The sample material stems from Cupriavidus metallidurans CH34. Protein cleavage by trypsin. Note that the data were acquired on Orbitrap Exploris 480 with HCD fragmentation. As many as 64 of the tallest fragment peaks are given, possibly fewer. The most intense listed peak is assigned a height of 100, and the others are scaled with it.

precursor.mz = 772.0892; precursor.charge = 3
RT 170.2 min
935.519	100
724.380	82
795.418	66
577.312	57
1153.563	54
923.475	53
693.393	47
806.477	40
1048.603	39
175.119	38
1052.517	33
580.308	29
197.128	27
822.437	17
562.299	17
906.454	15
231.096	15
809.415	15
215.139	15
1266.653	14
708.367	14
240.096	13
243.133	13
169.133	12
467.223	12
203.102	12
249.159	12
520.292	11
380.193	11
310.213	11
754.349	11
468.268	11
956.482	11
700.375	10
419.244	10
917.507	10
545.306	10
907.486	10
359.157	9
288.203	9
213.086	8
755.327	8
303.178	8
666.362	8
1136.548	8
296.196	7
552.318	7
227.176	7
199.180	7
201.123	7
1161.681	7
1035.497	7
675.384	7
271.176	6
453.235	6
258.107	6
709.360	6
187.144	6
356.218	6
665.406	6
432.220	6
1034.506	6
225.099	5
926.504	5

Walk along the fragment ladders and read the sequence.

The precursor is at m/z 772.0892, its charge is 3+, and its neutral mass is 2313.246 Da.

For the y series, read from the C-terminus and start from water plus a proton (19.018):
y1 175.119: +156.101 = R
y2 288.203: +113.084 = L/I
y3 419.244: +131.041 = M
y4 520.292: +101.048 = T
y5 577.312: +57.020 = G
y6 724.380: +147.068 = F
y7 795.418: +71.038 = A
y8 923.475: +128.057 = Q
y9 1052.517: +129.042 = E
y10 1153.563: +101.046 = T
y11 1266.653: +113.090 = L/I
Step from the final y ion to the whole peptide (MH+): 1047.60 = an unresolved gap

b ladder, starting at 1.007 for a proton, read from the N-terminus:
b2 243.133: +242.126 = a gap that fits E + L/I, or K + N (order open)
b3 380.193: +137.060 = H
b4 467.223: +87.030 = S
b5 580.308: +113.085 = L/I
b6 693.393: +113.085 = L/I
b7 806.477: +113.084 = L/I
b8 935.519: +129.042 = E
b9 1048.603: +113.084 = L/I
b10 1161.681: +113.078 = L/I

That gives <gap 242.126>HSLLLELLTEQAFGTMLR; these steps do not settle the rest. L is written for L/I.

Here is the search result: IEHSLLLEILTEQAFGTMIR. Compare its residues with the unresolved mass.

242.126: IE, 242.127 by calculation
Calculated mass 2313.240 Da; observed 2313.246 Da.

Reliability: 0.99
Assigned peaks: {"935.519": "b8", "724.380": "y6", "795.418": "y7", "577.312": "y5", "1153.563": "y10", "923.475": "y8", "693.393": "b6", "806.477": "b7", "1048.603": "b9", "175.119": "y1", "1052.517": "y9", "580.308": "b5", "562.299": "b5-H2O", "906.454": "y8-NH3", "231.096": "int TE", "215.139": "a2", "1266.653": "y11", "240.096": "int EQ-H2O", "243.133": "b2", "467.223": "b4", "203.102": "int TE-CO", "520.292": "y4", "380.193": "b3", "468.268": "b8^2+", "419.244": "y3", "917.507": "b8-H2O", "359.157": "int TEQ", "288.203": "y2", "213.086": "int TE-H2O", "1136.548": "y10-NH3", "227.176": "int LL", "199.180": "int LL-CO", "201.123": "int SL", "1161.681": "b10", "1035.497": "y9-NH3", "675.384": "b6-H2O", "271.176": "y2-NH3", "453.235": "y8-H2O^2+", "258.107": "int EQ", "356.218": "int LLE", "1034.506": "y9-H2O", "225.099": "int HS"}